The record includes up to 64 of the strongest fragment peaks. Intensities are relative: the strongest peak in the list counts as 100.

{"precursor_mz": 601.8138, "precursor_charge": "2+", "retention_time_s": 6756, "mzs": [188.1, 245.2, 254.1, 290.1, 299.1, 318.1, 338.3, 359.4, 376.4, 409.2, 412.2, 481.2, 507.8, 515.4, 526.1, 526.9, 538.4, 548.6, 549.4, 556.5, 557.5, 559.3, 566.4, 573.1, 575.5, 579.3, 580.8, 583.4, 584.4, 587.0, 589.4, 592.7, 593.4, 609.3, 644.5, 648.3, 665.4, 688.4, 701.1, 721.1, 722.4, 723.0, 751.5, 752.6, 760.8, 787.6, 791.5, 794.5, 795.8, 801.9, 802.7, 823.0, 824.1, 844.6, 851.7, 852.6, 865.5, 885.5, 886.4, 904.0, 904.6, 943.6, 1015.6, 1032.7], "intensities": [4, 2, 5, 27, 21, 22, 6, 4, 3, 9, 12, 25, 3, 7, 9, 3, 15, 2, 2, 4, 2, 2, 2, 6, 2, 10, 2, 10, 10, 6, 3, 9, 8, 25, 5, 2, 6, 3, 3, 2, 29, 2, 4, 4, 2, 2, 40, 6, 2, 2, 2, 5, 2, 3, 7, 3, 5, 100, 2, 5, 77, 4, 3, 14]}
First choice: [Carbamidomethyl]-LFYLAEAYR (0.85)
Mods: carbamidomethylation on the N-terminus
Monoisotopic mass: 1201.6132 Da
Explained intensity: 48%
Backbone bonds with an ion: 7 of 8
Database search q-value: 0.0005
Precursor neutral mass: 1201.613 Da
Ion assignments: 290.1 a2+, 318.1 b2+, 338.3 y2+, 409.2 y3+, 481.2 b3+, 538.4 y4+, 592.7 parent-H2O++, 609.3 y5+, 665.4 b5+, 722.4 y6+, 794.5 b6+, 865.5 b7+, 885.5 y7+, 886.4 y7+ isotope, 1015.6 y8-NH3+, 1032.7 y8+

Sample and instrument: Sample organism: Bacillus subtilis subsp. subtilis str. 168. Sample conditions: strain: 168 trp+; material: cells; extract: trypsin digest; method: LTQ Orbitrap Elite, CID. The peptides come from proteins digested with trypsin. Spectra were acquired by CID fragmentation. Fragment masses are of low resolution, good to about 0.5 m/z.